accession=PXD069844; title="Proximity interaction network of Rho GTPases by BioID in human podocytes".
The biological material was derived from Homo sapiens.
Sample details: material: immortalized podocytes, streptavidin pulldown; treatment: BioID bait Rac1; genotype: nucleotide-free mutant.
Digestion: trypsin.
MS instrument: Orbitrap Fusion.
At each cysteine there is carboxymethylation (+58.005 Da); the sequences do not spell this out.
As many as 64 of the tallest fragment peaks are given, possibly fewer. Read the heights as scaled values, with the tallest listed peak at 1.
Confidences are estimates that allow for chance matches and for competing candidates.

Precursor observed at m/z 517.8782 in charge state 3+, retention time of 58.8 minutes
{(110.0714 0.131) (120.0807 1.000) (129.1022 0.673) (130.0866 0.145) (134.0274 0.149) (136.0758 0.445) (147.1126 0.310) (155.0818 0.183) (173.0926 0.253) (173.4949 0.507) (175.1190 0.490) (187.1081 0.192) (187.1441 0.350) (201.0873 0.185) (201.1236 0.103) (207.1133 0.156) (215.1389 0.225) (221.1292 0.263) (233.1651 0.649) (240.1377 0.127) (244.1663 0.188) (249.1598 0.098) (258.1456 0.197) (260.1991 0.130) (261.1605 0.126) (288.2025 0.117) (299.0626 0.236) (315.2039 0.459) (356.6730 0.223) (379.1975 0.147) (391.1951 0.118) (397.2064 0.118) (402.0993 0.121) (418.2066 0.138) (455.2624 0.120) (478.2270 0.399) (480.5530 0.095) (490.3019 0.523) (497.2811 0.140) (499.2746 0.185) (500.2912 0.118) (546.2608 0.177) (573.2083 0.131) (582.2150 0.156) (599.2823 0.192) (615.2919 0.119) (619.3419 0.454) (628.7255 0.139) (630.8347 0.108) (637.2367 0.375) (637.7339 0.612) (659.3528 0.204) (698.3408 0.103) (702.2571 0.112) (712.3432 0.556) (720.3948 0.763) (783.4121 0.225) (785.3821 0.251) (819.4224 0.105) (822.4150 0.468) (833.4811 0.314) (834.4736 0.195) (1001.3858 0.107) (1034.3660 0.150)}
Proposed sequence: LFQECCPHSTDR
ID confidence: very high, 99%
Modified residues: only the fixed ones | Theoretical neutral mass: 1550.6130 Da | Error: -0.1 ppm | Bonds covered: 8 of 11
Peak labels:
110.07 → imm H
120.08 → imm F
175.12 → y1
233.17 → a2
261.16 → b2
356.67 → y6(2+)
391.20 → y3
478.23 → y4
573.21 → y9-H2O(2+)
582.22 → y9(2+)
615.29 → y5
637.24 → y10-H2O(2+)
637.73 → y10-NH3(2+)
712.34 → y6
1034.37 → y8